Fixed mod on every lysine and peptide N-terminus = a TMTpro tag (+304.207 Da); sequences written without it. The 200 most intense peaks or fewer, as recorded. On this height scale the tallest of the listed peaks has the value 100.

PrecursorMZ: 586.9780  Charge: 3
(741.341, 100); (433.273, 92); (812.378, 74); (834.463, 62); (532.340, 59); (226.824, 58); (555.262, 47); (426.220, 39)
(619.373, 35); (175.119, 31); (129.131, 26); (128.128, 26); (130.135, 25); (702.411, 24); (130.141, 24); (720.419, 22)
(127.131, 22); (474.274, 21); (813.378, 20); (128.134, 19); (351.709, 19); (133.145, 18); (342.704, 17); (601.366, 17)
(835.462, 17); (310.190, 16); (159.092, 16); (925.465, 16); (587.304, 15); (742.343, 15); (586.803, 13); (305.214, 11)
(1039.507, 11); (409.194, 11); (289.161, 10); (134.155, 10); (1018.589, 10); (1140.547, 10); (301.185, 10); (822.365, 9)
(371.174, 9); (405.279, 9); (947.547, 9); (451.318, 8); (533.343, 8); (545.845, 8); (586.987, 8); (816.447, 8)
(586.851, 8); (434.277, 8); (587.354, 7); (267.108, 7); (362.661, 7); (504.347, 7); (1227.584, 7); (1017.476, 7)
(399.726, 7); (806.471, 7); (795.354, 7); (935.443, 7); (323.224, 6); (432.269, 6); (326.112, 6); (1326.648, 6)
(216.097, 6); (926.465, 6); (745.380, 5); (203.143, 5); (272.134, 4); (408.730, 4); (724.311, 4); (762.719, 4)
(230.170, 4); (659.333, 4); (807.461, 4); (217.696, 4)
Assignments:
| m/z | ion |
|---|---|
| 127.13 | tag reporter |
| 128.13 | tag reporter |
| 128.13 | tag reporter |
| 129.13 | tag reporter |
| 130.14 | tag reporter |
| 130.14 | tag reporter |
| 133.15 | tag reporter |
| 134.16 | tag reporter |
| 159.09 | immonium W |
| 175.12 | y1 |
| 216.10 | int. TN |
| 267.11 | int. EH |
| 272.13 | y2-17 |
| 289.16 | y2 |
| 305.21 | intact tag |
| 362.66 | y5-17^2 |
| 371.17 | y5^2 |
| 405.28 | a1 |
| 409.19 | y3-17 |
| 426.22 | y3 |
| 433.27 | b1 |
| 434.28 | b1 isotope |
| 504.35 | a2 |
| 532.34 | b2 |
| 533.34 | b2 isotope |
| 555.26 | y4 |
| 601.37 | b3-18 |
| 619.37 | b3 |
| 702.41 | b4-18 |
| 720.42 | b4 |
| 724.31 | y5-17 |
| 741.34 | y5 |
| 742.34 | y5 isotope |
| 795.35 | y6-17 |
| 806.47 | a5 |
| 812.38 | y6 |
| 813.38 | y6 isotope |
| 816.45 | b5-18 |
| 834.46 | b5 |
| 835.46 | b5 isotope |
| 925.47 | y7 |
| 926.47 | y7 isotope |
| 947.55 | b6 |
| 1018.59 | b7 |
| 1039.51 | y8 |
| 1140.55 | y9 |
| 1227.58 | y10 |
| 1326.65 | y11 |
Proposed sequence: QVSTNLAWEHNR (0.99)
Elemental formula: C70[13C]7H120N22[15N]2O23 | Calculated monoisotopic mass: 1757.9134 Da | Explained intensity: 78% | Bonds covered: 11 of 11 | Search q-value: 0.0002 | Measured neutral mass: 1757.912 Da

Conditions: The protease here was trypsin. MS used: Orbitrap Fusion Lumos.